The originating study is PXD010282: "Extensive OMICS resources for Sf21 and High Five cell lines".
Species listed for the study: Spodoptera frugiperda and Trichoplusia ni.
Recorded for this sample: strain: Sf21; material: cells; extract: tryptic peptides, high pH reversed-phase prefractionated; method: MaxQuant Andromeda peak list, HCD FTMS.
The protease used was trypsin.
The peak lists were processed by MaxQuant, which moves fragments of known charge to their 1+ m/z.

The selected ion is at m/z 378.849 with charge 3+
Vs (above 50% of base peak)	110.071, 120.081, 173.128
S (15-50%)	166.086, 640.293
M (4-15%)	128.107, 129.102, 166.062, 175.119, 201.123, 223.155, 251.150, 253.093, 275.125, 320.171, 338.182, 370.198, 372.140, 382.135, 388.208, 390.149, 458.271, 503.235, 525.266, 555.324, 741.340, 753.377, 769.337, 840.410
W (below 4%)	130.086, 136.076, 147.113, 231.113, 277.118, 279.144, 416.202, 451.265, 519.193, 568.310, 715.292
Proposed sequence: SIHIHHDEF
Conf.: very likely, 95%
Close rivals: none
Formula: C51H71N15O15
Calculated monoisotopic mass: 1133.5254 Da
Intensity explained: 72%
Bonds covered: 5 of 8
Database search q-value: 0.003
Precursor neutral mass: 1133.525 Da
Order not shown by the fragments: S1-I2, H5-D7
Peak labels:
110.07,imm(H)
120.08,imm(F)
166.09,y1
173.13,a2
201.12,b2
223.16,internal IH-CO
251.15,internal IH
253.09,internal HD
275.13,internal HH
277.12,y2-H2O
320.17,b3-H2O
338.18,b3
382.14,internal HDE
388.21,internal HIH
390.15,internal HHD
451.27,b4
503.24,internal IHHD
519.19,internal HHDE
525.27,internal HIHH
840.41,b7